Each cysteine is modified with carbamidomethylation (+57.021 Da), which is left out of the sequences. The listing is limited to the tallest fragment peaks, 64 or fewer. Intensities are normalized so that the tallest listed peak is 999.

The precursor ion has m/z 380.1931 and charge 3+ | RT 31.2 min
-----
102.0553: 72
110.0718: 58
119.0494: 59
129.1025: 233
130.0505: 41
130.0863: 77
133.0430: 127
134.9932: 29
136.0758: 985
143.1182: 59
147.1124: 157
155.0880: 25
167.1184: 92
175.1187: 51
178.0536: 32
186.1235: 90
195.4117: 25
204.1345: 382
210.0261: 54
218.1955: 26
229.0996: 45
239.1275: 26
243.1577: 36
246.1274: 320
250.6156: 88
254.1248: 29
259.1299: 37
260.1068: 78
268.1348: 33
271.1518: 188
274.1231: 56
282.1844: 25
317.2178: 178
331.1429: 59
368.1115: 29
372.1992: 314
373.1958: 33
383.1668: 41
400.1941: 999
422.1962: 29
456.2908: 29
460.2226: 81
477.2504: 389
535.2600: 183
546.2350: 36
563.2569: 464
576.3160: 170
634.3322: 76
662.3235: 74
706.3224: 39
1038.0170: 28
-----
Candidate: RNEYVCLGK
Chance of being right: 99%
Lower-ranked matches: -
Formula: C48H79N15O15S; Monoisotopic mass: 1137.5601 Da; Explained intensity: 86%; Backbone bonds with an ion: 7 of 8; Residues whose order the peaks leave open: R1-N2
Fragment annotation: 102.0553 is imm. E, 129.1025 is y1-H2O, 130.0863 is y1-NH3, 133.0430 is imm. C(cam), 136.0758 is imm. Y, 147.1124 is y1, 186.1235 is y2-H2O, 204.1345 is y2, 239.1275 is y4++, 243.1577 is a2, 246.1274 is CL-CO internal, 254.1248 is b2-NH3, 260.1068 is VC internal, 271.1518 is b2, 274.1231 is CL internal, 317.2178 is y3, 331.1429 is CLG internal, 372.1992 is a3, 383.1668 is b3-NH3, 400.1941 is b3, 460.2226 is y4-NH3, 477.2504 is y4, 535.2600 is a4, 546.2350 is b4-NH3, 563.2569 is b4, 576.3160 is y5, 634.3322 is a5, 662.3235 is b5

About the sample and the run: The digesting enzyme was trypsin. Mass spectrometer: Q Exactive. Fragmentation method: HCD.